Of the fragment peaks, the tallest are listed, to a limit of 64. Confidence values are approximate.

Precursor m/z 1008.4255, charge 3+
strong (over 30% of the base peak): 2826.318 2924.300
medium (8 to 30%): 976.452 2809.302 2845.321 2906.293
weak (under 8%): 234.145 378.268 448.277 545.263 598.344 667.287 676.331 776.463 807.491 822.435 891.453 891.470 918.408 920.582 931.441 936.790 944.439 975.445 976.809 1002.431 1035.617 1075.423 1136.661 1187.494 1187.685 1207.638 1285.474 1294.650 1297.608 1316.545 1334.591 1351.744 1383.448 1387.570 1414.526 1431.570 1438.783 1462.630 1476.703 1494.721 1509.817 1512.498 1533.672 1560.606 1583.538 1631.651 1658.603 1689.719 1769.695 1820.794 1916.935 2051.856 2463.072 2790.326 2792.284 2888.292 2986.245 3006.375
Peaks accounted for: 234.145 -> y2 | 448.277 -> y4 | 598.344 -> b5 | 776.463 -> y7 | 822.435 -> b7 | 891.453 -> b8-H3PO4 | 891.470 -> y8 | 1002.431 -> parent-H2O^3 | 1075.423 -> b19-H3PO4^2 | 1187.494 -> b10-H3PO4 | 1207.638 -> y11 | 1285.474 -> b10 | 1294.650 -> y12 | 1316.545 -> b11-H3PO4 | 1414.526 -> b11 | 1431.570 -> b12-H3PO4 | 1476.703 -> y14-H2O | 1494.721 -> y14 | 1512.498 -> b12-NH3 | 1560.606 -> b13-H3PO4 | 1631.651 -> b14-H3PO4 | 1658.603 -> b13
Likeliest peptide: RGLRDSHS(+79.97)S(+79.97)EEDEASSQTDLSQTISK
ID confidence: 0.85
Other possibilities: RGLRDS(+79.97)HSS(+79.97)EEDEASSQTDLSQTISK, 0.05
Elemental formula: C113H189N37O56P2; Matched intensity: 14%; Bond coverage: 12 of 25; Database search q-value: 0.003; Species: Homo sapiens; Neutral mass: 3022.255 Da; Order taken from the database: R1-D5, S6-H7, S8-E10, S16-T18, L20-Q22, T23-I24, S25-K26

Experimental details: The sample comes from Homo sapiens. Protein cleavage by trypsin. Measurements were performed with Q Exactive HF-X as the instrument. Note that fragments of known charge are reported as if singly charged.